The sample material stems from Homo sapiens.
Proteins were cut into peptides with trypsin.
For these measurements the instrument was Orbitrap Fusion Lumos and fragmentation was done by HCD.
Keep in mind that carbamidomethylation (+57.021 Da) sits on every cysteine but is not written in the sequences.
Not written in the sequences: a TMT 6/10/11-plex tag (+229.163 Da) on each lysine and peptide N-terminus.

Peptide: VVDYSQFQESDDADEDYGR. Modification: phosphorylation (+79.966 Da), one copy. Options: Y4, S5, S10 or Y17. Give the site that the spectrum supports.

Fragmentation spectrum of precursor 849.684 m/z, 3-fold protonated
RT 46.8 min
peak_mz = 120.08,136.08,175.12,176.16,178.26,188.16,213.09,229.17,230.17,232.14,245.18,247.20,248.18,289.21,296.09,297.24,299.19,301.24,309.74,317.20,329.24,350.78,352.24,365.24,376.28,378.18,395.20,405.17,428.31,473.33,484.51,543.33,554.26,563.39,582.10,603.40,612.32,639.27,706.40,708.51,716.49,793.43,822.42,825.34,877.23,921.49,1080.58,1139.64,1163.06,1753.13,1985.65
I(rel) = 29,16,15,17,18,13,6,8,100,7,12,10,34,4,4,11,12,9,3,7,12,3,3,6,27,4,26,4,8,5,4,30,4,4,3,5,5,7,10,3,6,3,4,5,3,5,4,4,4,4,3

Putting the modification on S10 matches b5 at 793.43 and b6 at 921.49; putting it on S5 does not. Localization to S10 is in line with b4 at 706.40, b5 at 793.43 and b6 at 921.49; localization to Y4 is not. It is S10, and not Y17, that fits y3 at 395.20, y5 at 639.27 and y7 at 825.34. Site assignment: S10 (VVDYSQFQES[+79.9663]DDADEDYGR).

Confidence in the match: 99%
Peaks accounted for:
- 120.08: Imm-F
- 136.08: Imm-Y
- 175.12: y1
- 230.17: intact tag
- 232.14: y2
- 301.24: a1
- 329.24: b1
- 378.18: y3-17
- 395.20: y3
- 405.17: int FQE
- 428.31: b2
- 543.33: b3
- 639.27: y5
- 706.40: b4
- 793.43: b5
- 825.34: y7
- 921.49: b6